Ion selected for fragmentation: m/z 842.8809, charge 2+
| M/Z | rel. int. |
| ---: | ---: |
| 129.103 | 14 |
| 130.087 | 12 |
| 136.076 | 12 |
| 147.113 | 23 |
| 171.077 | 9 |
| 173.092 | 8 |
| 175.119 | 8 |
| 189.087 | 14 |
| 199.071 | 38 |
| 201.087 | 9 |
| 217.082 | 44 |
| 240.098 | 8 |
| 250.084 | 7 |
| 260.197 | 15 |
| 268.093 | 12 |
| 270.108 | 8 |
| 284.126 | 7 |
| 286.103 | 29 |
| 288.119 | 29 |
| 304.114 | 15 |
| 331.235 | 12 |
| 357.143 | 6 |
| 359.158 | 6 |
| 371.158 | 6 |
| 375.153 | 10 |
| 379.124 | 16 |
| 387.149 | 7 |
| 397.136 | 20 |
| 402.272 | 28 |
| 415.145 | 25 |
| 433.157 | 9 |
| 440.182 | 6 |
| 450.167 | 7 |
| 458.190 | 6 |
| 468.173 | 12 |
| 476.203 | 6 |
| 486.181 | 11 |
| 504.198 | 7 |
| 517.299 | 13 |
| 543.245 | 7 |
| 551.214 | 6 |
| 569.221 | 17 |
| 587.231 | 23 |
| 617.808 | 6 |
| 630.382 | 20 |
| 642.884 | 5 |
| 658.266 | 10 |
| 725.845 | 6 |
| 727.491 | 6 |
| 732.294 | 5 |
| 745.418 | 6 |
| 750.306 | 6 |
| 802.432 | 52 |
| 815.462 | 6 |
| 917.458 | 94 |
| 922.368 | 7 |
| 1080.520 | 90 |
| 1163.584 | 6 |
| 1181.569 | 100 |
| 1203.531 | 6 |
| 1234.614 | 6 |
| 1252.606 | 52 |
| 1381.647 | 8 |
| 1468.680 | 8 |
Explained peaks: 147.113 -> y1 +K, 260.197 -> y2 +I, 331.235 -> y3 +A, 402.272 -> y4 +A, 517.299 -> y5 +D, 630.382 -> y6 +L, 802.432 -> y8 +GD, 917.458 -> y9 +D, 1080.520 -> y10 +Y, 1181.569 -> y11 +T, 1252.606 -> y12 +A, 1381.647 -> y13 +E, 1468.680 -> y14 +S, 217.082 -> b2 +ES, 304.114 -> b3 +S, 433.157 -> b4 +E, 504.198 -> b5 +A, 129.103 -> y1-H2O, 130.087 -> y1-NH3, 725.845 -> y14-H2O^2+, 199.071 -> b2-H2O, 286.103 -> b3-H2O, 415.145 -> b4-H2O, 486.181 -> b5-H2O, 587.231 -> b6-H2O, 189.087 -> a2, 476.203 -> a5, 173.092 -> int AT, 201.087 -> int EA, 270.108 -> int SEA-H2O, 288.119 -> int SEA, 375.153 -> int SSEA, 136.076 -> Imm-Y
Sequences that fit:
1. ESSEATYDGDLDAAIK: 0.99
Modified residues: none
Formula: C70H109N17O31
Calculated mass: 1683.7475 Da
Share of listed intensity explained: 77%
Backbone bonds with an ion: 13 of 15
Residues whose order the peaks leave open: E1-S2, G9-D10

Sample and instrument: Biological source: Methylocystis hydrogenophila. Sample conditions: strain: SC2; material: cells. Protease used: trypsin. Note that the instrument was Q Exactive.